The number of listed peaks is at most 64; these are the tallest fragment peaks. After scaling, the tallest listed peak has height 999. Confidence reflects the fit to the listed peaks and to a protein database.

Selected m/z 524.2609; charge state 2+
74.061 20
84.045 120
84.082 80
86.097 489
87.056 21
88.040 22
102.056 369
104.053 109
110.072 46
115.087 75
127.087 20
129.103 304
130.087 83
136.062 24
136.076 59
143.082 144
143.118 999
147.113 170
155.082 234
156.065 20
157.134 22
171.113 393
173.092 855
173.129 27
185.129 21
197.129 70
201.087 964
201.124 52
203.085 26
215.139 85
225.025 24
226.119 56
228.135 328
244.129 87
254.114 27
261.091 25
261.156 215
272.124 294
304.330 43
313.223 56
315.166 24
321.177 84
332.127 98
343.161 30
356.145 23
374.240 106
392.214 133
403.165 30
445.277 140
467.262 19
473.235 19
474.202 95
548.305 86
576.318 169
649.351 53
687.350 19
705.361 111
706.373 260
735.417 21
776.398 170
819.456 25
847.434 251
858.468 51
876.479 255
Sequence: AEAAEMALNK 0.99
Modifications: none
Elemental formula: C43H74N12O16S
Theoretical neutral mass: 1046.5066 Da
Error: +0.6 ppm
Explained intensity: 64%
Cleavages seen: 8 of 9
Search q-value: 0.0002
Observed mass: 1046.507 Da
Assigned peaks: imm(E-18) at 84.045; imm(K-17) at 84.082; imm(L/I) at 86.097; imm(N) at 87.056; imm(E) at 102.056; imm(M) at 104.053; internal AA-28 at 115.087; y1-18 at 129.103; y1-17 at 130.087; internal AA at 143.082; y1 at 147.113; internal AL-28 at 157.134; a2 at 173.092; internal AL at 185.129; b2 at 201.087; internal MA at 203.085; internal LN at 228.135; a3 at 244.129; b3-18 at 254.114; internal EM at 261.091; y2 at 261.156; b3 at 272.124; a4 at 315.166; internal AEM at 332.127; b4 at 343.161; y3 at 374.240; internal AAEM at 403.165; y4 at 445.277; y5 at 576.318; y6-18 at 687.350; y6 at 705.361; y7 at 776.398; y8 at 847.434

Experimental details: Proteins were proteolysed with trypsin. The mass spectrometer used for acquisition was Q Exactive.